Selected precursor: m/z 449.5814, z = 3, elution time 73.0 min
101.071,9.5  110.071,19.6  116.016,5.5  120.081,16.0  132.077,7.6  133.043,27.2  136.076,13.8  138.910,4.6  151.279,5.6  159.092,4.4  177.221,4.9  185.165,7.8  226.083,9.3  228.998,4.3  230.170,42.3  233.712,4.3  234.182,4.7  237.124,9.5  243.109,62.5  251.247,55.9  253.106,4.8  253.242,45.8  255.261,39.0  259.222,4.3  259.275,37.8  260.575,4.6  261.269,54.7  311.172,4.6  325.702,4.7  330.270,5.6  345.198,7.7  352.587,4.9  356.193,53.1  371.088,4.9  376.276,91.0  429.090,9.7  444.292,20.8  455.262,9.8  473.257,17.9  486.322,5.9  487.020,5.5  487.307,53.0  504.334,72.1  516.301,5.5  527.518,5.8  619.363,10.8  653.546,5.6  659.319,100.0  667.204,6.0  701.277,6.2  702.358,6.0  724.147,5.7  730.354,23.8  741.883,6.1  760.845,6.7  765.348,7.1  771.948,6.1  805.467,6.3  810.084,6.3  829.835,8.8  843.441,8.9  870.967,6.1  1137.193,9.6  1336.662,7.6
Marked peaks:
- 376.276: y1
- 504.334: y2
- 619.363: y3
- 243.109: b2
- 356.193: b3
- 455.262: b4
- 486.322: y2-H2O
- 487.307: y2-NH3
- 226.083: b2-NH3
- 101.071: imm. Q
- 133.043: imm. C(cam)
- 230.170: tag ion
Peptide candidates:
#1 NQIVIC[+57.0215]DQK[+229.1629] (confident, 99%)
Formula: C54[13C]4H100N15[15N]O18S; Theoretical neutral mass: 1345.7227 Da; Error: -0.2 ppm; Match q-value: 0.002; From protein: FK506-binding protein 4/5 (MGAL_10B038088, A0A8B6G5C9); Residues whose order the peaks leave open: N1-Q2, I5-C6

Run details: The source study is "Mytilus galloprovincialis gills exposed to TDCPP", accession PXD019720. Species sampled: Mytilus galloprovincialis. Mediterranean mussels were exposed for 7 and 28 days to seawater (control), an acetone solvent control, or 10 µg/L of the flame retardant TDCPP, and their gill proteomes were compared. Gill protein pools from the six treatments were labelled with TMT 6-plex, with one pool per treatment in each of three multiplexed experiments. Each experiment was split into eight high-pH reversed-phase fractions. The sample: run type: fraction series; material: gills; mixed conditions: control, solvent control (acetone) and TDCPP 10 µg/L at 7 and 28 days; extract: high pH reversed-phase peptide fraction; fraction: fraction 2. Enzyme used for proteolysis: trypsin. MS/MS acquired on LTQ Orbitrap Elite.